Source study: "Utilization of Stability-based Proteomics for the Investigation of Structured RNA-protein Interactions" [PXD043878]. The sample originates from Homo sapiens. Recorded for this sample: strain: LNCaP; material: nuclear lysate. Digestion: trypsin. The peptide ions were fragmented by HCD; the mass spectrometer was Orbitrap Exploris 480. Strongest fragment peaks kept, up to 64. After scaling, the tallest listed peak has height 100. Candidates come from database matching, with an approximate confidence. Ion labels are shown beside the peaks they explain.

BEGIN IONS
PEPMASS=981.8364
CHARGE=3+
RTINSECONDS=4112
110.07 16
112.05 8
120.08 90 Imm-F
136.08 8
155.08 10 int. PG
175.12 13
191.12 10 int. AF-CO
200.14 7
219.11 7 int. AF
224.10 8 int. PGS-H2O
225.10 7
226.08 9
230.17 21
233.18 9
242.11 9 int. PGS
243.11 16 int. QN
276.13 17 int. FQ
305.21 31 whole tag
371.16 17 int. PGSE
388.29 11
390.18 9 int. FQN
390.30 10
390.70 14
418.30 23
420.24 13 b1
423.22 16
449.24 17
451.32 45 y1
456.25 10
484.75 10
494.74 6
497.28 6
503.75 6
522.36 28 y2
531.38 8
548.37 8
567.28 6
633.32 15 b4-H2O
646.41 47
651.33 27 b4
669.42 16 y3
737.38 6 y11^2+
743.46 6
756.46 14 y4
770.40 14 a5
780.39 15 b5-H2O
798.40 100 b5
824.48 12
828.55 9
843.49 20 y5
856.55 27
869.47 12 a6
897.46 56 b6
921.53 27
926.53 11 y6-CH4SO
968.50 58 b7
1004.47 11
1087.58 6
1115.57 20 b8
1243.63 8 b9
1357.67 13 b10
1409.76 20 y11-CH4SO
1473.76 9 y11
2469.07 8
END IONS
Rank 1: [+304.2071]-DSGSFVAFQNIPGSELM[+15.9949]SSFAK[+304.2071]
Reliability: very strong
Calculated mass: 2942.4981 Da
Precursor mass error: -3.6 ppm
Share of listed intensity explained: 65%
Backbone bonds with an ion: 14 of 21
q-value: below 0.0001
Precursor neutral mass: 2942.487 Da
Order not fixed by the main ion series: S2-S4, P12-M17